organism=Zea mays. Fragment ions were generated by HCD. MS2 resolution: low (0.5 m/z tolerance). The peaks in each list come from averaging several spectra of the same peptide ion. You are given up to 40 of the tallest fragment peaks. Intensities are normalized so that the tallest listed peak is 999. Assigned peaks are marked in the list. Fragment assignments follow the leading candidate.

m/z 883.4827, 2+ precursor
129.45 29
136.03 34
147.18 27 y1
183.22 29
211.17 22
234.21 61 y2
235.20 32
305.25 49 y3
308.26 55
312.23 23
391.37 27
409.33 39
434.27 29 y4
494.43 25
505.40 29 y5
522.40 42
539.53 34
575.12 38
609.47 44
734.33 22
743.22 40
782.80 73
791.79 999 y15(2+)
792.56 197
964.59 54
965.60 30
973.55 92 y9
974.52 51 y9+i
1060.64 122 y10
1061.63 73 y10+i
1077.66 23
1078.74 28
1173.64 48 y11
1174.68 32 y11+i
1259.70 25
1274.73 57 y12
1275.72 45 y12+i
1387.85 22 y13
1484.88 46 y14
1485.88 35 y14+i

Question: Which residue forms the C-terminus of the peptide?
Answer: Lysine [K].

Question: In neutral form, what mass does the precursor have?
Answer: 1764.951 Da, the result of (m/z minus 1.00728) times 2.

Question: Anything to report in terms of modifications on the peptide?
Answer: No.

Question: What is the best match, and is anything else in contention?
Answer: LAPPLTISPEELAEASK
Reliability: 99%

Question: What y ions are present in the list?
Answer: y1, y2, y3, y4, y5, y9, y10, y11, y12, y13, y14 and y15.